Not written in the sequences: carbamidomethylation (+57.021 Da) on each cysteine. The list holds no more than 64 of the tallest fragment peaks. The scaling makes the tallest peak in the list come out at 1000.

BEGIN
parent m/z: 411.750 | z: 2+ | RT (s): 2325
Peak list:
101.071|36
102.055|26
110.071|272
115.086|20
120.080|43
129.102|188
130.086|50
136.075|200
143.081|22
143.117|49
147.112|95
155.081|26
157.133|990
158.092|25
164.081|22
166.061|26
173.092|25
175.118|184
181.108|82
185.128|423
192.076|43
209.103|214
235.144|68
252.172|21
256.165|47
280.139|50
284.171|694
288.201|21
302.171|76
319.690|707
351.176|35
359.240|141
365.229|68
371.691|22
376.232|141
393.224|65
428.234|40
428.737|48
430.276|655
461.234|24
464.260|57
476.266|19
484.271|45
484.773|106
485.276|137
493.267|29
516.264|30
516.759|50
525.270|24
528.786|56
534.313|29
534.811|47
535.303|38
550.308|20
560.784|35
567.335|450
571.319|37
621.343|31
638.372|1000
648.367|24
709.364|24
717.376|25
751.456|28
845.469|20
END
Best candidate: AIAHAAIR
Assignment confidence: 0.99
Lower-ranked matches: none close
Elemental formula: C36H63N13O9
Bond coverage: 7 of 7
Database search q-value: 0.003
Measured neutral mass: 821.485 Da
Specificity: one end was not made by the enzyme
Order not shown by the fragments: none
Peaks accounted for: 175.118 = y1, 288.201 = y2, 359.240 = y3, 430.276 = y4, 567.335 = y5, 284.171 = y5^2, 638.372 = y6, 319.690 = y6^2, 751.456 = y7, 376.232 = y7^2, 185.128 = b2, 256.165 = b3, 393.224 = b4, 464.260 = b5, 535.303 = b6, 158.092 = y1-NH3, 550.308 = y5-NH3, 621.343 = y6-NH3, 157.133 = a2, 365.229 = a4, 115.086 = internal-AA-CO, 143.081 = internal-AA, 181.108 = internal-AH-CO, 209.103 = internal-AH, 280.139 = internal-AHA, 351.176 = internal-AHAA, 110.071 = Imm-H

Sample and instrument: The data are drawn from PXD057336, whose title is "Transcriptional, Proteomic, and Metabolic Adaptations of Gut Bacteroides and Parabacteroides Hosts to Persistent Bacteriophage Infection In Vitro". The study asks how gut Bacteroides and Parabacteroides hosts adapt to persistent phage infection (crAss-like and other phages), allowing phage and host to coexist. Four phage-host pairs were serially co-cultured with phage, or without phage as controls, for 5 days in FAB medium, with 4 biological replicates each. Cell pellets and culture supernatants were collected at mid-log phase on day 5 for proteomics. Enzymatic digestion was performed using trypsin. Instrument: Orbitrap Exploris 480; fragmentation: HCD.